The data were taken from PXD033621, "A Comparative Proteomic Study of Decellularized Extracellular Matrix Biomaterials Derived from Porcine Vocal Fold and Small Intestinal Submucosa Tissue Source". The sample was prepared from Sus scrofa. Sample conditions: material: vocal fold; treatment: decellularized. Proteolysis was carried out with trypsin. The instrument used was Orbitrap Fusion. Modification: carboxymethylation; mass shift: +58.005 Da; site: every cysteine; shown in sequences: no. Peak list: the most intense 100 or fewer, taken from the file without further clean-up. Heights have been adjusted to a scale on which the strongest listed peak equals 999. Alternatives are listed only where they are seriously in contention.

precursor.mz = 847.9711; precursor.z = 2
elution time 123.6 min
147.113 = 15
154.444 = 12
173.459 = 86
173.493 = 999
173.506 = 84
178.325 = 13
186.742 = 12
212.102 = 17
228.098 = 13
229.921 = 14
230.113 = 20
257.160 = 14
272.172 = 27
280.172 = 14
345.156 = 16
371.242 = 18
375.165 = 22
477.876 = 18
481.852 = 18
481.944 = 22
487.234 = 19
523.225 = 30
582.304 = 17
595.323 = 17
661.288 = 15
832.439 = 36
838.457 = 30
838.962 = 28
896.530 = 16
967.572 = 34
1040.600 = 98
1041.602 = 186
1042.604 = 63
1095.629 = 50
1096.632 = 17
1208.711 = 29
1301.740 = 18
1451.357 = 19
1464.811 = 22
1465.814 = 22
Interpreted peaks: 272.172 = y2; 345.156 = b3; 371.242 = y3; 487.234 = b5; 582.304 = b6-H2O; 896.530 = y8; 967.572 = y9; 1095.629 = y10; 1096.632 = y10 M+1; 1208.711 = y11
Suggested sequence: SWAAAIQAQVNALVPR - 90%
Chemical formula: C76H123N23O21
Calculated mass: 1693.9264 Da
Explained intensity: 11%
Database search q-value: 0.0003
Residues the ladder does not order: S1-A3, Q9-L13, P15-R16